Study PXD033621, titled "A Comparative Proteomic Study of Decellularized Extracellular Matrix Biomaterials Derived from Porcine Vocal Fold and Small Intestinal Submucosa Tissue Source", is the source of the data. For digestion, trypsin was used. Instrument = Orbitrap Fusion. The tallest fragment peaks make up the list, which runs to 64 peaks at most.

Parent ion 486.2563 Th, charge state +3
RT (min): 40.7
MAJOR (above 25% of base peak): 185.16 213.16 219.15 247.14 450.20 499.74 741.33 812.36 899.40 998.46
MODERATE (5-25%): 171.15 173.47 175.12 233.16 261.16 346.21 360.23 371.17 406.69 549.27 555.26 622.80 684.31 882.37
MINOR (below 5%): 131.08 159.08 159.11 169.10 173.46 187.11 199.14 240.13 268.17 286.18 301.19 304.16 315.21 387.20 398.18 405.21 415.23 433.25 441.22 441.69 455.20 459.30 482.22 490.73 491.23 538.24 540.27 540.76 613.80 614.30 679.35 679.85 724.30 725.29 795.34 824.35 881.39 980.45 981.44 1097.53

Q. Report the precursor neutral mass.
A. It comes to 1455.747 Da, via (m/z − 1.00728) × 3.

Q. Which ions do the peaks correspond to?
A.
* 175.12 = y1
* 304.16 = y2
* 555.26 = y4
* 684.31 = y5
* 741.33 = y6
* 371.17 = y6²⁺
* 812.36 = y7
* 406.69 = y7²⁺
* 899.40 = y8
* 450.20 = y8²⁺
* 998.46 = y9
* 499.74 = y9²⁺
* 1097.53 = y10
* 549.27 = y10²⁺
* 622.80 = y11²⁺
* 679.35 = y12²⁺
* 213.16 = b2
* 360.23 = b3
* 459.30 = b4
* 538.24 = y4-NH3
* 724.30 = y6-NH3
* 795.34 = y7-NH3
* 398.18 = y7-NH3²⁺
* 881.39 = y8-H2O
* 882.37 = y8-NH3
* 441.69 = y8-NH3²⁺
* 980.45 = y9-H2O
* 981.44 = y9-NH3
* 490.73 = y9-H2O²⁺
* 491.23 = y9-NH3²⁺
* 540.27 = y10-H2O²⁺
* 613.80 = y11-H2O²⁺
* 614.30 = y11-NH3²⁺
* 185.16 = a2
* 131.08 = int. SA-CO
* 159.08 = int. SA
* 159.11 = int. VS-CO
* 169.10 = int. VS-H2O
* 171.15 = int. VV-CO
* 187.11 = int. VS
* 199.14 = int. VV
* 219.15 = int. FV-CO
* 233.16 = int. IF-CO
* 247.14 = int. FV
* 261.16 = int. IF
* 268.17 = int. VVS-H2O
* 286.18 = int. VVS
* 346.21 = int. FVV
* 433.25 = int. FVVS
* 540.76 = y10-H2O²⁺ iso1
* 679.85 = y12²⁺ iso1

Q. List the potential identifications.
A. VIFVVSAGENHER - 99%